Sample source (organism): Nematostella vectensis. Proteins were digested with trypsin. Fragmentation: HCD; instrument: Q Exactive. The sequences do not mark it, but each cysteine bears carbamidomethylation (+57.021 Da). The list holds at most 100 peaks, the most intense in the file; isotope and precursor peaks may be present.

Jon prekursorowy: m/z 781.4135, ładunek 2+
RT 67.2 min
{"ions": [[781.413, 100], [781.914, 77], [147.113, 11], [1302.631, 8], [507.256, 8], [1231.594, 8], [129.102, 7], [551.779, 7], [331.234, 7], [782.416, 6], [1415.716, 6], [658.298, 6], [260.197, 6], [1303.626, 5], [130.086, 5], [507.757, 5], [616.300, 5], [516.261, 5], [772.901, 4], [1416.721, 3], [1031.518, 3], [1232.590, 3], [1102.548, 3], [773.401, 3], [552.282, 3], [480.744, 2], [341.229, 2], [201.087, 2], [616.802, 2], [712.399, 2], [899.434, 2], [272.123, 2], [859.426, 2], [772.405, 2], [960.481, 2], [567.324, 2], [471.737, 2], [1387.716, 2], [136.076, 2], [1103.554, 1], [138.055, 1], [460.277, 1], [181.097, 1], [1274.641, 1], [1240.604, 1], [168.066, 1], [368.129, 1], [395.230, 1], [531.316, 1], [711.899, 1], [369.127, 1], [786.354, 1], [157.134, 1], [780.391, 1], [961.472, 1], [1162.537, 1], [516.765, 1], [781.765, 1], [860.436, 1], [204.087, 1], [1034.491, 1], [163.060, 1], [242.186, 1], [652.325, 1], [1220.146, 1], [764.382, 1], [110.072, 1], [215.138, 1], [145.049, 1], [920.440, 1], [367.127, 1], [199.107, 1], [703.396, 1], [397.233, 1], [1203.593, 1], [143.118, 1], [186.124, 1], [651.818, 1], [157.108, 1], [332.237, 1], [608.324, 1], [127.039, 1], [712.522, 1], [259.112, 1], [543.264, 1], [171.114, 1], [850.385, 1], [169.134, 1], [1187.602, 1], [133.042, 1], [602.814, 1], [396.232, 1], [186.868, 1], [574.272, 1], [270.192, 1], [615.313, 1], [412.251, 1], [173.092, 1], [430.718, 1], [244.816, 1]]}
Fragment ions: 129.10 (y1-H2O) | 130.09 (y1-NH3) | 136.08 (Imm-Y) | 147.11 (y1) | 173.09 (int TA) | 201.09 (int AE) | 242.19 (y2-H2O) | 260.20 (y2) | 270.19 (b2) | 272.12 (int AAE) | 331.23 (y3) | 332.24 (y3 iso1) | 341.23 (b3) | 460.28 (y4) | 471.74 (b8-H2O²⁺) | 480.74 (b8²⁺) | 507.26 (b9-H2O²⁺) | 507.76 (b9-H2O²⁺ iso1) | 516.26 (b9²⁺) | 516.77 (b9²⁺ iso1) | 531.32 (y5) | 543.26 (b10-NH3²⁺) | 551.78 (b10²⁺) | 552.28 (b10²⁺ iso1) | 567.32 (b5) | 616.30 (b11²⁺) | 616.80 (b11²⁺ iso1) | 651.82 (b12²⁺) | 652.33 (b12²⁺ iso1) | 703.40 (y7) | 772.41 (parent-H2O²⁺) | 772.90 (parent-NH3²⁺) | 773.40 (parent-NH3²⁺ iso1) | 781.41 (parent²⁺) | 781.91 (parent²⁺ iso1) | 782.42 (parent²⁺ iso2) | 859.43 (b7) | 860.44 (b7 iso1) | 960.48 (b8) | 1031.52 (b9) | 1102.55 (b10) | 1103.55 (b10 iso1) | 1203.59 (y11-H2O) | 1231.59 (b11) | 1232.59 (b11 iso1) | 1274.64 (a12) | 1302.63 (b12) | 1303.63 (b12 iso1) | 1387.72 (y13-H2O) | 1415.72 (b13) | 1416.72 (b13 iso1)
Plausible peptides:
1. RLAPEYETAAEALK (secure)
Modified residues: none; Formula: C69H112N18O23; Theoretical neutral mass: 1560.8148 Da; Precursor mass error: -1.5 ppm; Matched intensity: 90%; Cleavages seen: 10 of 13; Stretches of unproven order: R1-L2, P4-E5, Y6-E7